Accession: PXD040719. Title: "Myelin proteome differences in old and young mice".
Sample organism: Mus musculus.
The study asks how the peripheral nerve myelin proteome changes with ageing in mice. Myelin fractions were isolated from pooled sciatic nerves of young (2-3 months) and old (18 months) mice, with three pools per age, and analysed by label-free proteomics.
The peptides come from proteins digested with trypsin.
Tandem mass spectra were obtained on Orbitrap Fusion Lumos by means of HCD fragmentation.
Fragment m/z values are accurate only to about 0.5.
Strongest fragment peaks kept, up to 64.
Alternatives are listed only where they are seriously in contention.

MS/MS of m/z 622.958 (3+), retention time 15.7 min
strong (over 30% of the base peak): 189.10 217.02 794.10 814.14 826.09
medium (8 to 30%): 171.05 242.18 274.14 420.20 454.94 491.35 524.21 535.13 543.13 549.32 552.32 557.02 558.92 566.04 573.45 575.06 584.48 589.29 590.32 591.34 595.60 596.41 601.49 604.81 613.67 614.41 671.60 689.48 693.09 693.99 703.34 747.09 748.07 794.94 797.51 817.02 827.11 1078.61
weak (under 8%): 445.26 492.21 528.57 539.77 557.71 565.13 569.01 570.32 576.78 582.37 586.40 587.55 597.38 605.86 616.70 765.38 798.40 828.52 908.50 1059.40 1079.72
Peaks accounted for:
y17++ 826.09
a2 189.10
b2 217.02
y6 590.32
y5 491.35
y17-H2O++ 817.02
y15++ 747.09
y16++ 797.51
y14++ 703.34
y6 isotope 591.34
b12++ 566.04
b3 274.14
y4 420.20
b11 1059.40
y5 isotope 492.21
Ranking:
1. SEGTSARPGSEAM[+15.9949]VASSAR: 99%
Modifications: oxidation on M13 | Elemental formula: C72H123N25O31S | Calculated mass: 1865.8538 Da | Explained intensity: 36% | Stretches of unproven order: S1-E2, A6-E11, S16-R19